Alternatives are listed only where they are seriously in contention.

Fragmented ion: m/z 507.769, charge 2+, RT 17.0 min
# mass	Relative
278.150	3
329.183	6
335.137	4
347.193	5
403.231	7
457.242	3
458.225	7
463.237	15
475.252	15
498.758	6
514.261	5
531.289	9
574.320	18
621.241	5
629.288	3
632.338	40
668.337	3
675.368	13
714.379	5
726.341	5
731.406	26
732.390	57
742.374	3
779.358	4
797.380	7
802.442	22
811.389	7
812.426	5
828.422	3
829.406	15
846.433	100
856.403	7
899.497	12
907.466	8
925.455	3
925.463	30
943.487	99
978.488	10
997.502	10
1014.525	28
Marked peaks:
329.18  y3-18
347.19  y3
457.24  y4-18
458.23  y4-17
463.24  y9-18(2+)
475.25  y4
498.76  precursor-18(2+)
574.32  y5
668.34  b7
675.37  y6
714.38  y7-18
732.39  y7
797.38  b8
828.42  y8-18
829.41  y8-17
846.43  y8
943.49  y9
1014.53  precursor
Best match: APNGTVQEAK (99%)
Theoretical neutral mass: 1013.5142 Da | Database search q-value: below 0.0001 | Measured neutral mass: 1013.523 Da
Likely also present: NPAVTQGQAK (2+, m/z 507.28): y4 403.23, y5 531.29, y6 632.34, y7 731.41, y8 802.44, y9 899.50

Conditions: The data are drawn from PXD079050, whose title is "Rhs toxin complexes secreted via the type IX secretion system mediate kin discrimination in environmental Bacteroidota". Sample species: Chryseobacterium nematophagum. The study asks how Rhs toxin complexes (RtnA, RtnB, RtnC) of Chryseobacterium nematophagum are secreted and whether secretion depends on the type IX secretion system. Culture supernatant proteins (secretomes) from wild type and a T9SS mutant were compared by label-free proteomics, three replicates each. Conditions of this sample: material: culture supernatant (secreted proteins); genotype: wild type; time: overnight culture; extract: TCA precipitation. The proteins underwent trypsin digestion. Run on timsTOF HT.